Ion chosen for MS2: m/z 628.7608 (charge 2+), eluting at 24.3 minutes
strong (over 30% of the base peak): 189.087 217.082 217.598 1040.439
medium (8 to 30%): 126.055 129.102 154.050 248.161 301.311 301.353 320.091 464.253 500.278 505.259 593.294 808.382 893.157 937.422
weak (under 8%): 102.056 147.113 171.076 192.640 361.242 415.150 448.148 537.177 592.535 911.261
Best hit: SECESQECITK
Confidence: 99%
Monoisotopic mass: 1255.5061 Da | Precursor error: +0.8 ppm | Bonds covered: 8 of 10 | Observed mass: 1255.507 Da | Order not fixed by the main ion series: S1-E2, S5-Q6
Ion assignments: {"102.056": "Imm-E", "129.102": "y1-H2O", "147.113": "y1", "189.087": "a2", "217.082": "b2", "248.161": "y2", "320.091": "b3", "361.242": "y3", "448.148": "internal CESQ", "464.253": "y4", "593.294": "y5", "808.382": "y7", "937.422": "y8", "1040.439": "y9"}

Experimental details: The sample was taken from Mus musculus. Recorded for this sample: strain: C57BL/10J; extract: SDS lysate, MED FASP LysC and trypsin digest. The peptides result from digestion with trypsin. The measurements used Q Exactive HF as the mass spectrometer and HCD for fragmentation.